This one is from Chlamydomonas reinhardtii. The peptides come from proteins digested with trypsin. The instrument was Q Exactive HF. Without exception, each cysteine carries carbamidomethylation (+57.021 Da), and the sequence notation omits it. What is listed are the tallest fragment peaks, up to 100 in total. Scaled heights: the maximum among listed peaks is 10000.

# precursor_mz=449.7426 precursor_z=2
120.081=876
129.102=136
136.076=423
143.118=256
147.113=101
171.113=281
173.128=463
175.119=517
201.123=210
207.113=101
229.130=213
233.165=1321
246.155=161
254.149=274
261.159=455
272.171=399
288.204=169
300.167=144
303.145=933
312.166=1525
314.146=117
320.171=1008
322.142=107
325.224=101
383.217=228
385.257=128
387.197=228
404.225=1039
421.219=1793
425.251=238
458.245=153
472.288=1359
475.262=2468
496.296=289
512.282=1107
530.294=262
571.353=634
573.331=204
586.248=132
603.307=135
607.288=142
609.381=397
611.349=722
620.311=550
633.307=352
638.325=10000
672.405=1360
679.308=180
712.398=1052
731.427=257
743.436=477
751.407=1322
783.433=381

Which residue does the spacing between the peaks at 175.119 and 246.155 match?
Gap of 71.036 observed, consistent with residue mass 71.037 for alanine (A).

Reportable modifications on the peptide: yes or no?
No reportable modification.

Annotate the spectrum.
175.12 y1 | 246.16 y2 | 404.23 y4 | 475.26 y5 | 638.33 y6 | 751.41 y7 | 261.16 b2 | 229.13 y2-NH3 | 300.17 y3-NH3 | 387.20 y4-NH3 | 620.31 y6-H2O | 233.17 a2 | 322.14 int(YAS) | 120.08 imm F | 136.08 imm Y

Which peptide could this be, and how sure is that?
* FLYASAAR (prob. 99%)